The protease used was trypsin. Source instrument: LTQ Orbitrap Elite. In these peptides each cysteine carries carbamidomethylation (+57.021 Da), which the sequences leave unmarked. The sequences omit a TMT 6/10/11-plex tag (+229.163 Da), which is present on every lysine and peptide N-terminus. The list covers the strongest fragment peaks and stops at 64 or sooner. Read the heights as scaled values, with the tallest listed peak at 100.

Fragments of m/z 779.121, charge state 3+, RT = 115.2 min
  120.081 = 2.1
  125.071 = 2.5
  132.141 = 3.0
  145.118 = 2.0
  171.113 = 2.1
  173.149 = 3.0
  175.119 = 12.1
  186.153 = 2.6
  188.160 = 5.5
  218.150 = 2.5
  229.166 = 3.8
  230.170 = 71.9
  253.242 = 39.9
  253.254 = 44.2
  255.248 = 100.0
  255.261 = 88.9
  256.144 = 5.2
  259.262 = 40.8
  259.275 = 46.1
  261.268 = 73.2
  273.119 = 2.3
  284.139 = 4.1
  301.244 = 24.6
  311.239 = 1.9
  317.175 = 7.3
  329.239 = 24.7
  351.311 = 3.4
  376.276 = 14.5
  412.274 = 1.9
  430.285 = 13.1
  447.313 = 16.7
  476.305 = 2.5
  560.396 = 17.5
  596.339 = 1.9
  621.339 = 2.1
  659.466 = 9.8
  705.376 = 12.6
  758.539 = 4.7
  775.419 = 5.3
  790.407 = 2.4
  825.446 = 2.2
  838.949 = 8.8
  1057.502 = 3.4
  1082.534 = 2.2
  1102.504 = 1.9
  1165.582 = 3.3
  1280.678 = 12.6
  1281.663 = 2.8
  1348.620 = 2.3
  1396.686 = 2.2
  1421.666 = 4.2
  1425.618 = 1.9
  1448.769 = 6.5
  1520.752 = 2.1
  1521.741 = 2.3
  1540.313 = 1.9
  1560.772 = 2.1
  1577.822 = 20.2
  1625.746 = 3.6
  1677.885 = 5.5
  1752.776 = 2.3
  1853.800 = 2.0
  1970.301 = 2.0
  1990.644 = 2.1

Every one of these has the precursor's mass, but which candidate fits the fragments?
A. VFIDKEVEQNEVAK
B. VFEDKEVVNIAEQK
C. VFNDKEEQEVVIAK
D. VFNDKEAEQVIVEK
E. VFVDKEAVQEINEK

Answer: C

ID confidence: confident
Annotated peaks:
- 376.276: y1
- 447.313: y2
- 560.396: y3
- 659.466: y4
- 758.539: y5
- 329.239: b1
- 476.305: b2
- 705.376: b4
- 596.339: b6^2
- 1448.769: b8
- 1577.822: b9
- 838.949: b10^2
- 430.285: y2-NH3
- 301.244: a1
- 120.081: imm F
- 230.170: tag ion